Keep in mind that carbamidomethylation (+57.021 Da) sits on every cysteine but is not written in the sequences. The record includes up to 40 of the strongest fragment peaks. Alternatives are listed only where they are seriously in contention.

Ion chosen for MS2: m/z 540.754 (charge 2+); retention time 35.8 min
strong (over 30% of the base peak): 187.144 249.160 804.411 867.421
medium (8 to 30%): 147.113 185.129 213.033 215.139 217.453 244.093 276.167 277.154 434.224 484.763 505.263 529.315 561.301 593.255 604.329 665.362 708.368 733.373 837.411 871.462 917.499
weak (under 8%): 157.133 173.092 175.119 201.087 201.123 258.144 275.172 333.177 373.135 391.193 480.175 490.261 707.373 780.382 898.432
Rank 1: DQEFAVDTR
Confidence in the match: firm
Modified residues: none
Theoretical neutral mass: 1079.4884 Da
Share of listed intensity explained: 16%
Organism: Bos taurus
Measured neutral mass: 1079.493 Da
Peak identities: y1 175.119 | b2 244.093 | y2 276.167 | b3 373.135 | y3 391.193 | y4 490.261 | y5 561.301 | y6 708.368 | y7 837.411

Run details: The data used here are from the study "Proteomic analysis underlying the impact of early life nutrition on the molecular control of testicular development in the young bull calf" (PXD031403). Species sampled: Bos taurus. Sample conditions: material: testes parenchyma. Protein cleavage by trypsin. Precursors were fragmented using HCD; instrument: Q Exactive.